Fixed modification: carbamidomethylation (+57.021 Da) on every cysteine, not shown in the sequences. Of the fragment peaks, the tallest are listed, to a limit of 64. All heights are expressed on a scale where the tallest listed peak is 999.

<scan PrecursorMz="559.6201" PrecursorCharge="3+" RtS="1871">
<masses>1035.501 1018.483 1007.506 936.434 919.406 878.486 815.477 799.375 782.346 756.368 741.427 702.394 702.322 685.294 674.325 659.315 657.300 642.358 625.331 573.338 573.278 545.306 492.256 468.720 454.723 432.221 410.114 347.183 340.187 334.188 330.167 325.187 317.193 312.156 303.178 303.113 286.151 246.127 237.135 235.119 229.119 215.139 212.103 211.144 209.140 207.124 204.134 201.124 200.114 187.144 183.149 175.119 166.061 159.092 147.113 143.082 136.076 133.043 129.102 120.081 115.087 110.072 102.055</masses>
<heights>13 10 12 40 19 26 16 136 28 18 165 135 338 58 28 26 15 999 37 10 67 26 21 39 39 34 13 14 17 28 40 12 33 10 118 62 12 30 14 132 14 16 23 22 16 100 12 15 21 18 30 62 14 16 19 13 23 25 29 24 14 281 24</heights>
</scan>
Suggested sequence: [+43.0058]-RFPEEPHVPLEQR
Confidence: 99%
Next best: none close
PTMs: carbamylation on the N-terminus
Calculated mass: 1675.8431 Da
Bonds covered: 11 of 12
From protein: 5'(3')-deoxyribonucleotidase, cytosolic type (NT5C, Q8TCD5)
Position in protein: 29-41
Protein's organism: Homo sapiens
Measured neutral mass: 1675.838 Da
Annotation: y(5) = 642.358, b(5) = 702.322, immonium H = 110.072, y(6) = 741.427, b(6) = 799.375, internal PH = 235.119, y(2) = 303.178, internal PH-CO = 207.124, b(4) = 573.278, y(1) = 175.119, b(5)-NH3 = 685.294, b(7) = 936.434, b(7)^2+ = 468.720, y(5)-NH3 = 625.331, y(3) = 432.221, internal PL-CO = 183.149, internal PHV = 334.188, b(6)-NH3 = 782.346, a(5) = 674.325, y(7) = 878.486, y(4) = 545.306, immonium E = 102.055, immonium F = 120.081, internal PL = 211.144, b(1) = 200.114, b(7)-NH3 = 919.406, internal PLE = 340.187, internal HV-CO = 209.140, internal HV = 237.135, b(2) = 347.183, b(8) = 1035.501, a(8) = 1007.506, y(2)-NH3 = 286.151, b(8)-NH3 = 1018.483

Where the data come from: The sample was obtained from Homo sapiens. Sample details: clinical group: histologically normal; time: adult; material: monocytes; extract: basic reversed-phase peptide fractionation; method: basic reversed-phase fractionation, LTQ Orbitrap Velos; fraction: 18. The protein sample was treated with trypsin for digestion. How were the ions fragmented? By HCD.